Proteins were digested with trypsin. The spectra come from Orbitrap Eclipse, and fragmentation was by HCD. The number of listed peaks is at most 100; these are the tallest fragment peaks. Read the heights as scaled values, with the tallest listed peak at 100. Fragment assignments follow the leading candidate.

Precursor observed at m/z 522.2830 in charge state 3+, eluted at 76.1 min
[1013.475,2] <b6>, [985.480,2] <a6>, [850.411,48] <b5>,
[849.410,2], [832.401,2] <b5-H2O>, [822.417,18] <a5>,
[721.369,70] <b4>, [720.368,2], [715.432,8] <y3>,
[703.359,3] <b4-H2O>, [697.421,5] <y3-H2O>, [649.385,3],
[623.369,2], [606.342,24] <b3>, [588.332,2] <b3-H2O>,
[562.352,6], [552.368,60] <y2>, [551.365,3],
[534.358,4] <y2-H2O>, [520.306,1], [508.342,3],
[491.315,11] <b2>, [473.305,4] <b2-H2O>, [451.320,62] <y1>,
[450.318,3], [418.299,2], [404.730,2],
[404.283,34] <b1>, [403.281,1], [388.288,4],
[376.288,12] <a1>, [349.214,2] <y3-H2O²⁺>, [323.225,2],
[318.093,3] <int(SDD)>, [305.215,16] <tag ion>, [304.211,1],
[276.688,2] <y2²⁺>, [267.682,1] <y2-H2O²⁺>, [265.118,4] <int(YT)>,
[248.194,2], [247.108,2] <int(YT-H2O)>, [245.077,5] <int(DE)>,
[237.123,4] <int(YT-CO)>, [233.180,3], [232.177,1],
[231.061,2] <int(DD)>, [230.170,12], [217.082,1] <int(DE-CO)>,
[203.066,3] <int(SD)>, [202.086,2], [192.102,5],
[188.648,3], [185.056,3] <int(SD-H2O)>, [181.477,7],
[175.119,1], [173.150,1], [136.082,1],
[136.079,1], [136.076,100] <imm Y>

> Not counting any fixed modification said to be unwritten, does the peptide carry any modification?
Yes, record a TMTpro tag on the N-terminus and a TMTpro tag on K8.

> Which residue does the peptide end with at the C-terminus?
Residue: lysine (K).

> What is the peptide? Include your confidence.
{"[TMTpro]-VSDDEYTK[TMTpro]": "99%"}

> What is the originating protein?
cGMP-dependent 3',5'-cyclic phosphodiesterase (PDE2A, O00408, Homo sapiens), residues 577 to 584; the same sequence is also encoded elsewhere (other genes: 2).

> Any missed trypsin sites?
The peptide contains none.

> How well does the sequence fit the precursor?
By calculation the m/z is 522.2832, which means an error of -0.4 ppm.